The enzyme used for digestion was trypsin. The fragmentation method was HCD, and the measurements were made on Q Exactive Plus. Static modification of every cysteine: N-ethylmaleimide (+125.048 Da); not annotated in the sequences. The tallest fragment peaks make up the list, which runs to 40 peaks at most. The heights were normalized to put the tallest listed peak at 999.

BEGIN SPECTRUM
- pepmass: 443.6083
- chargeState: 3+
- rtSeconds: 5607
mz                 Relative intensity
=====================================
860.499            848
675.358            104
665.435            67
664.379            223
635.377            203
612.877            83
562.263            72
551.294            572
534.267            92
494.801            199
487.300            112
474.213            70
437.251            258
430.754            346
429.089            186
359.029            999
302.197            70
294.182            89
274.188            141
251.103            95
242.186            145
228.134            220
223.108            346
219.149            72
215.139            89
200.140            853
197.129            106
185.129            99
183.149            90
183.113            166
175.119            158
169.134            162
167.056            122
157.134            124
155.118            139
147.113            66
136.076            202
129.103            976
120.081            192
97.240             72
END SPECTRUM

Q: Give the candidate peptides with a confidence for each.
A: NLLKPVLNYVR
Confidence: 0.99

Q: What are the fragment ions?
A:
* 200.140 = a2
* 860.499 = y7
* 551.294 = y4
* 430.754 = y7++
* 437.251 = y3
* 664.379 = y5
* 228.134 = b2
* 136.076 = Y immonium
* 494.801 = y8++
* 169.134 = internal PV-CO
* 175.119 = y1
* 242.186 = internal LK
* 274.188 = y2
* 197.129 = internal PV
* 534.267 = y4-NH3
* 665.435 = b6

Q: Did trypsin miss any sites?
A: Missed sites: 0.

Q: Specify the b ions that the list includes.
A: b2 and b6.

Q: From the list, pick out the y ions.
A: y1, y2, y3, y4, y5, y7 and y8.